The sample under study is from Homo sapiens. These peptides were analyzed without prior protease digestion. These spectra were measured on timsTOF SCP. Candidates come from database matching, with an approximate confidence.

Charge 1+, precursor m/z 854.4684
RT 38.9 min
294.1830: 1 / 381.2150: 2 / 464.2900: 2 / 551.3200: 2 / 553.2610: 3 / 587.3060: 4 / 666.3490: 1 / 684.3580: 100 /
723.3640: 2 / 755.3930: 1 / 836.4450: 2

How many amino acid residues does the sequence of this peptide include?
Peptide length = 9 residues.

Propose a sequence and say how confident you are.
{"VAPPVSGDL": "high"}

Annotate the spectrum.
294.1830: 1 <int PPV> / 381.2150: 2 <int PPVS> / 464.2900: 2 <b5> / 551.3200: 2 <b6> / 553.2610: 3 <int PPVSGD> / 587.3060: 4 <y6> / 666.3490: 1 <y7-H2O> / 684.3580: 100 <y7> /
723.3640: 2 <b8> / 755.3930: 1 <y8> / 836.4450: 2 <p-H2O>

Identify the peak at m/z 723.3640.
What appears at m/z 723.3640 is b8, namely the first 8 residues (VAPPVSGD), charge 1+.

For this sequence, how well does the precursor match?
The error is +7.7 ppm relative to the theoretical m/z of 854.4618.

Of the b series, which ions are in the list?
b5, b6 and b8.